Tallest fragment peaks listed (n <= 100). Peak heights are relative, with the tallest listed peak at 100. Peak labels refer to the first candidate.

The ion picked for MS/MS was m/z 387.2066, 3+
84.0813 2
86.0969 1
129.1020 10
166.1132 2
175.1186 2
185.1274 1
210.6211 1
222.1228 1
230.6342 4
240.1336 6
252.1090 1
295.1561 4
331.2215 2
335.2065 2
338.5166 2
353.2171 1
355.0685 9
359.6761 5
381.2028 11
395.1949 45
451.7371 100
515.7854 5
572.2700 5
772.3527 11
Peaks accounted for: 451.7371 y7²⁺, 395.1949 y6²⁺, 772.3527 y6-NH3, 381.2028 precursor-H2O³⁺, 240.1336 b2-H2O, 515.7854 y8²⁺, 359.6761 y5²⁺, 230.6342 y3²⁺, 295.1561 y4²⁺, 331.2215 y2, 175.1186 y1, 166.1132 y2²⁺, 84.0813 immonium K-NH3, 353.2171 b3-H2O, 222.1228 y3-NH3²⁺, 86.0969 immonium L/I, 185.1274 int LA
Putative peptide: EKLAEEERR
How sure: 99%
PTMs: none
Elemental formula: C47H82N16O18
Calculated mass: 1158.5993 Da
Share of listed intensity explained: 87%
Bond coverage: 8 of 8
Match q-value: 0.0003

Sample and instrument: Species sampled: Solanum tuberosum. Sample conditions: material: recombinant protein (GST-StBPA) in vitro kinase reaction; treatment: MBP-StBAK1 kinase domain. Enzyme used for proteolysis: trypsin. The data come from Q Exactive.